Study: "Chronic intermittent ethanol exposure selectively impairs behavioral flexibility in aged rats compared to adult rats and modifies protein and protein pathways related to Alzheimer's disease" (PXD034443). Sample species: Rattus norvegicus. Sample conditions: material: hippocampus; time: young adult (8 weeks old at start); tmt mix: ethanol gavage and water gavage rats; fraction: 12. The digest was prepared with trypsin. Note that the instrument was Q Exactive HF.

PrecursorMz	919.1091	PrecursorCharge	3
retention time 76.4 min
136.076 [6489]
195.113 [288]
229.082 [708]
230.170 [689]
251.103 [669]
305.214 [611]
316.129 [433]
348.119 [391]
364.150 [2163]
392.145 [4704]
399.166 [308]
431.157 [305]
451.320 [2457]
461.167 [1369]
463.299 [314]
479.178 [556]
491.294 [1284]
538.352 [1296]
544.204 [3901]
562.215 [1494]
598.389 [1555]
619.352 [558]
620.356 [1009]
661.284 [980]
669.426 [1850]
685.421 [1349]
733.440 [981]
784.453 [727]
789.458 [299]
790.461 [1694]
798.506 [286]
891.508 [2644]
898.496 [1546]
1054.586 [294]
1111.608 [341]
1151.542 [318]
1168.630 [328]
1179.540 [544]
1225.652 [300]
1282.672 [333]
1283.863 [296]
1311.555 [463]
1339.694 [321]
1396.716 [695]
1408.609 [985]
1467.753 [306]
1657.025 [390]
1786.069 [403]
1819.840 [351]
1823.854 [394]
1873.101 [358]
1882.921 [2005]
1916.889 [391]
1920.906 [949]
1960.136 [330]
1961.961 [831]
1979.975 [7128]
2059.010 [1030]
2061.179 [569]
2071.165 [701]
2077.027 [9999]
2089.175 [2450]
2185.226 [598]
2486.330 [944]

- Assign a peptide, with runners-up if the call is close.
  [Acetyl]-ADYSTVPPPSSGSAGGGGGGGVNDAFK[TMTpro] [0.99]

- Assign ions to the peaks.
  m/z 2077.027: y21
m/z 1979.975: y20
m/z 136.076: immonium Y
m/z 392.145: b3
m/z 451.320: y1
m/z 364.150: a3
m/z 1882.921: y19
m/z 669.426: y3
m/z 598.389: y2
m/z 898.496: y5
m/z 562.215: b5-H2O
m/z 461.167: b4-H2O
m/z 2059.010: y21-H2O
m/z 661.284: b6-H2O
m/z 1961.961: y20-H2O
m/z 784.453: y4
m/z 229.082: b2
m/z 1396.716: y13
m/z 251.103: int(YS)
m/z 305.214: tag ion
m/z 479.178: b4
m/z 1111.608: y8
m/z 1282.672: y11
m/z 1168.630: y9
m/z 1339.694: y12
m/z 1467.753: y14
m/z 1225.652: y10
m/z 1054.586: y7
m/z 195.113: int(PP)